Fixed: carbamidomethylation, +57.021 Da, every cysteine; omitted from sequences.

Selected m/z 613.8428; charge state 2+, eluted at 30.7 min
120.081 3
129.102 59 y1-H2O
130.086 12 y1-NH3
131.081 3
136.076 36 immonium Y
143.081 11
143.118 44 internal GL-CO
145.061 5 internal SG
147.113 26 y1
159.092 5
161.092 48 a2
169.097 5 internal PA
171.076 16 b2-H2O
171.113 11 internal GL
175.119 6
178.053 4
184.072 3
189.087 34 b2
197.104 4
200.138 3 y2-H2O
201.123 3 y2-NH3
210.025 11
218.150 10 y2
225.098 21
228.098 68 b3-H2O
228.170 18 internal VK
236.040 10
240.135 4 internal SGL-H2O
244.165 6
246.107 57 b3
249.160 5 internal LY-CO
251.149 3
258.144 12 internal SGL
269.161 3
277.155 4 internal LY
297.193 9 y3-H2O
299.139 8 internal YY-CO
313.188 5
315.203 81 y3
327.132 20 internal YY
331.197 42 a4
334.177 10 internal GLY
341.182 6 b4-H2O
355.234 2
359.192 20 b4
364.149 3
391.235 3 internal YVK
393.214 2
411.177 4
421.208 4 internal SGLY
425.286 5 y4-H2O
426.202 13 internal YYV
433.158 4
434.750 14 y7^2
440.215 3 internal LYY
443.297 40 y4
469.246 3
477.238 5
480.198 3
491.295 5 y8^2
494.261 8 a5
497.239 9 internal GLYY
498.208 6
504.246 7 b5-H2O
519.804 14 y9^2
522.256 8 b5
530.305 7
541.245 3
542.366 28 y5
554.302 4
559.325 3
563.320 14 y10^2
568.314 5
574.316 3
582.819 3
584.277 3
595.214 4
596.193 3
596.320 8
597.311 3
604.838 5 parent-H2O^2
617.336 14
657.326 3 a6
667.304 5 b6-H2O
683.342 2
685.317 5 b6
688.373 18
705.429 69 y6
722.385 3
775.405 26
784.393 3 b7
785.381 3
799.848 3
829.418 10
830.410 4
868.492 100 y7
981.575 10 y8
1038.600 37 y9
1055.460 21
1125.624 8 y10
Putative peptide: TSGLYYVKPAK (0.99)
Mods: none
Chemical formula: C58H91N13O16
Theoretical neutral mass: 1225.6707 Da
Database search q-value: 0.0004
Precursor neutral mass: 1225.671 Da
Order not fixed by the main ion series: none

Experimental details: Biological source: Dicentrarchus labrax. Serum proteins run briefly into SDS-PAGE, excised as a single band, trypsin digested; peptides separated by reverse-phase nanoLC (Vanquish Neo) and analysed label-free on an Orbitrap Exploris 480. The peptides result from digestion with trypsin. Acquired on Orbitrap Exploris 480.